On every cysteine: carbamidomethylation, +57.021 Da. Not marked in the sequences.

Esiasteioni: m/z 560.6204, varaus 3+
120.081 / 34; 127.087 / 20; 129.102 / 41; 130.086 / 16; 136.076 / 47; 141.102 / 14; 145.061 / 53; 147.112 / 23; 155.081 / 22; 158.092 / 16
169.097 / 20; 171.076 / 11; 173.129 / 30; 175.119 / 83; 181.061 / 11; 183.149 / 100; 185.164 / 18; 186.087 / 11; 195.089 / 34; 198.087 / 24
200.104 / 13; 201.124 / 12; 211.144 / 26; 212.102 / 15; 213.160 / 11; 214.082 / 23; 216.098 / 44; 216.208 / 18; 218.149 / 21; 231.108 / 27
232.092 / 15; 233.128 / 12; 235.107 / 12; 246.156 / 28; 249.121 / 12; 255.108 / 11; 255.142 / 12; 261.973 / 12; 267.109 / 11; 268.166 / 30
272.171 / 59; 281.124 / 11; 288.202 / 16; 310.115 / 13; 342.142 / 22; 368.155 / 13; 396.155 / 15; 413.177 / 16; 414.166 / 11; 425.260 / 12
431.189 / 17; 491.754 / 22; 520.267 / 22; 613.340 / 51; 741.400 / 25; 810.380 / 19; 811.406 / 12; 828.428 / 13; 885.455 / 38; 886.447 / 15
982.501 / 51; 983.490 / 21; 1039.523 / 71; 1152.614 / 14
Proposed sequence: SGSQAPLGPGSQSTHLR
Posterior probability: 0.99
Formula: C69H114N24O25 | Monoisotopic mass: 1678.8387 Da | Bonds covered: 13 of 16 | Species: Aspergillus fumigatus | Order not shown by the fragments: S1-G2, Q4-A5, S13-T14
Assigned peaks:
- 175.119: y1
- 288.202: y2
- 425.260: y3
- 613.340: y5
- 741.400: y6
- 828.428: y7
- 885.455: y8
- 982.501: y9
- 491.754: y9++
- 1039.523: y10
- 520.267: y10++
- 1152.614: y11
- 145.061: b2
- 232.092: b3
- 431.189: b5
- 158.092: y1-NH3
- 255.142: y4-NH3++
- 811.406: y7-NH3
- 214.082: b3-H2O
- 342.142: b4-H2O
- 413.177: b5-H2O
- 414.166: b5-NH3
- 212.102: GPG internal
- 268.166: PLG internal

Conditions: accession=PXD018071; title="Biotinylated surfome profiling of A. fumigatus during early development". The origin of the sample is Aspergillus fumigatus CEA10. Recorded for this sample: strain: CEA10; extract: SDS buffer extract. Enzymatic digestion was performed using trypsin. Measured on Q Exactive HF.